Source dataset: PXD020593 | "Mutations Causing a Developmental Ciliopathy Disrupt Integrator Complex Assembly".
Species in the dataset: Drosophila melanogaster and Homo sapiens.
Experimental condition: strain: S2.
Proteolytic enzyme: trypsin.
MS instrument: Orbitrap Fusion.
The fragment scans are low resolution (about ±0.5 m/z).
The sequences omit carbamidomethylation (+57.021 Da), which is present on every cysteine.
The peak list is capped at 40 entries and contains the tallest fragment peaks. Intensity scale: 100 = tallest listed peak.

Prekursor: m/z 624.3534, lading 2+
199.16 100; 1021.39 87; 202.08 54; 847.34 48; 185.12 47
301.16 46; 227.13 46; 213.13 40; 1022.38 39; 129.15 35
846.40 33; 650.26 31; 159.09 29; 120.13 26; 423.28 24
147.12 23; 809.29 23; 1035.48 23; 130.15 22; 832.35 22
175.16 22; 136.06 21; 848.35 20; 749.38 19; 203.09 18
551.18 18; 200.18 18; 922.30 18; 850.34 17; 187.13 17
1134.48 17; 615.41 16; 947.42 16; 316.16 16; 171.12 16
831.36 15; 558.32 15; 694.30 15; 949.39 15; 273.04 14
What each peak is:
  147.12 y1
  423.28 y3
  551.18 y4
  650.26 y5
  749.38 y6
  850.34 y7
  1021.39 y9
  1134.48 y10
  227.13 b2
  129.15 y1-H2O
  832.35 y7-H2O
  947.42 y8-NH3
  199.16 a2
  615.41 precursor-H2O 2+
  120.13 immonium F
  1022.38 y9 M+1
Assignment: ILGNTVVQFEK
Confidence: 99%
Alternative assignments: none found
Modified residues: none; Molecular formula: C57H94N14O17; Bond coverage: 8 of 10; Residues whose order the peaks leave open: G3-N4, F9-E10